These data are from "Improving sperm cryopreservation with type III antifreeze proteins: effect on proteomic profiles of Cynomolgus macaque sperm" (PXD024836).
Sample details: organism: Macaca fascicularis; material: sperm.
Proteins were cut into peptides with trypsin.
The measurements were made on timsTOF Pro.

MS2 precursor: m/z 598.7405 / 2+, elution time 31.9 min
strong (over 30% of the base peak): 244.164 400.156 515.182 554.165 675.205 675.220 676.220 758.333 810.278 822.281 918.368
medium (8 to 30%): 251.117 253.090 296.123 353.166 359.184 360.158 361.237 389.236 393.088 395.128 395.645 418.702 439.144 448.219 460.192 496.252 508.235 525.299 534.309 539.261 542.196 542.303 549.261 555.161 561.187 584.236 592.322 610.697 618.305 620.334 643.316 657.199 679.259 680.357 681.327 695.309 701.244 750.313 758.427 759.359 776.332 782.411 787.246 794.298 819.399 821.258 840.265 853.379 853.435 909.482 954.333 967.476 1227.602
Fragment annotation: 244.164: y2+ +PK, 359.184: y3+ +D, 496.252: y4+ +H, 643.316: y5+ +F, 758.333: y6+ +D, 918.368: y7+ +C(cam), 439.144: b3+ +MFC(cam), 554.165: b4+ +D, 701.244: b5+ +F, 251.117: a2+, 400.156: internal DFH, 515.182: internal DFHD
Proposed peptides:
1) MFC(cam)DFHDPK, confident
Modified residues: carbamidomethylation on C3
Cleavages seen: 6 of 8
Precursor neutral mass: 1195.466 Da